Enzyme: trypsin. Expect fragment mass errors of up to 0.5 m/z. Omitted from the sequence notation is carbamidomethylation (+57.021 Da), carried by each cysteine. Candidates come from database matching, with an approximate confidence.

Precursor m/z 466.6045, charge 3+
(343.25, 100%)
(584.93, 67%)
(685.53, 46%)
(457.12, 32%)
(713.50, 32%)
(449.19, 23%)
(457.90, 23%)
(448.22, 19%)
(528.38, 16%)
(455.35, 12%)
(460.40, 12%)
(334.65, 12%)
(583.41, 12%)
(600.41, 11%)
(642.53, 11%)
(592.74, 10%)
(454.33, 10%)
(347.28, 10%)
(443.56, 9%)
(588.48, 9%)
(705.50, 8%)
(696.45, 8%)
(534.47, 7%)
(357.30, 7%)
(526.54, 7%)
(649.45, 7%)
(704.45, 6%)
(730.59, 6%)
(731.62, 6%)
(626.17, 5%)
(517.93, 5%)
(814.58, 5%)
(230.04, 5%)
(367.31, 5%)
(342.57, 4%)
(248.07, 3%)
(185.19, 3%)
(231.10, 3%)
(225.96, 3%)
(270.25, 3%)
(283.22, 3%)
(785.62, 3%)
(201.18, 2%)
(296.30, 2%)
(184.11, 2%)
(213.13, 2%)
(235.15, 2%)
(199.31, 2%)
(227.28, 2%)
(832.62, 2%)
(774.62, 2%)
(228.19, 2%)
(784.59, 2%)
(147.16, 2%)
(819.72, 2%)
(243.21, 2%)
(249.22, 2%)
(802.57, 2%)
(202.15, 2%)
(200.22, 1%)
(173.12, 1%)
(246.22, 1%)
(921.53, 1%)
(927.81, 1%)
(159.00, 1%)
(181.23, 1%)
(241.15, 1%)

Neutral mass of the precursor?
From (m/z − 1.00728) × 3 we get 1396.792 Da.

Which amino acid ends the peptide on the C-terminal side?
Residue: lysine (K).

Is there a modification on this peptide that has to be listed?
No, there is none to report.

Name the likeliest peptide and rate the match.
NDLKEIPQLVTK (99%)

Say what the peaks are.
b2-NH3 = 213.13; b2 = 230.04; b3 = 343.25; y3 = 347.28; b6++ = 357.30; b4-NH3 = 454.33; y8-H2O++ = 455.35; y4 = 460.40; b9++ = 526.54; y9++ = 528.38; b5-NH3 = 583.41; y10++ = 584.93; y5 = 588.48; b5 = 600.41; y11++ = 642.53; y6 = 685.53; b6-NH3 = 696.45; b6 = 713.50

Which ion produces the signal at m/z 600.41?
The ion b5 gives the peak at m/z 600.41; it corresponds to the first 5 residues (NDLKE), charge 1+.

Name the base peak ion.
m/z 343.25 is assigned as b3, that is, the first 3 residues (NDL), charge 1+.